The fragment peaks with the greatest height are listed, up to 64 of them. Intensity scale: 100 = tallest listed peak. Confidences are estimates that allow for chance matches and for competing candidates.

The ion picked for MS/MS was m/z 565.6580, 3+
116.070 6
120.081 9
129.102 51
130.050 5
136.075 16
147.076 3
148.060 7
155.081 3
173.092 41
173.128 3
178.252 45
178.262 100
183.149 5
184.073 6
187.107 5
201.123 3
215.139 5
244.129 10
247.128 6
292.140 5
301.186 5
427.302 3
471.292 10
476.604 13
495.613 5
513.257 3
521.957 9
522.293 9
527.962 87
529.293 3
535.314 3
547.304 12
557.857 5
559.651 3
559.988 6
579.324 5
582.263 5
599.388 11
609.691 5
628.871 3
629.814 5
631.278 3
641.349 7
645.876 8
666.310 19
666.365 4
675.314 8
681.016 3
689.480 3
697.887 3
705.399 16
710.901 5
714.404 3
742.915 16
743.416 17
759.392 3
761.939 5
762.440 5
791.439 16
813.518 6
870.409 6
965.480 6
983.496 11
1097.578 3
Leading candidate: IPGHLNSYTIKGLKPG, 0.99
Elemental formula: C78H127N21O21 | Error: +0.4 ppm | Intensity explained: 46% | Cleavages seen: 11 of 15 | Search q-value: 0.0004 | Protein match: Fibronectin (FN1, P02751) | Position in protein: 659-674 | Neutral mass: 1693.952 Da | Order not fixed by the main ion series: L5-Y8, P15-G16
Ions assigned:
m/z 136.075: imm. Y
m/z 155.081: y2-H2O
m/z 173.092: y2
m/z 183.149: a2
m/z 292.140: internal PGH
m/z 301.186: y3
m/z 427.302: internal KGLK
m/z 471.292: y5
m/z 476.604: y13(3+)
m/z 495.613: y14(3+)
m/z 527.962: y15(3+)
m/z 559.651: parent-H2O(3+)
m/z 559.988: parent-NH3(3+)
m/z 599.388: y6
m/z 641.349: b12(2+)
m/z 645.876: y12(2+)
m/z 697.887: b13(2+)
m/z 705.399: y13-H2O(2+)
m/z 714.404: y13(2+)
m/z 742.915: y14(2+)
m/z 743.416: y14(2+) isotope
m/z 761.939: b14(2+)
m/z 762.440: b14(2+) isotope
m/z 791.439: y15(2+)
m/z 813.518: y8
m/z 965.480: b9-H2O
m/z 983.496: b9

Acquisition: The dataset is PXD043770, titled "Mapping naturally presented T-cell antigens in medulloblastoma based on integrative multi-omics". Material from Homo sapiens was analysed. Experimental condition: material: brain tumor tissue; clinical group: medulloblastoma; extract: HLA class II immunoprecipitation (Tü39 and L243). Enzyme field: none; sample not digested. Mass spectrometer Orbitrap Fusion Lumos, fragmentation HCD.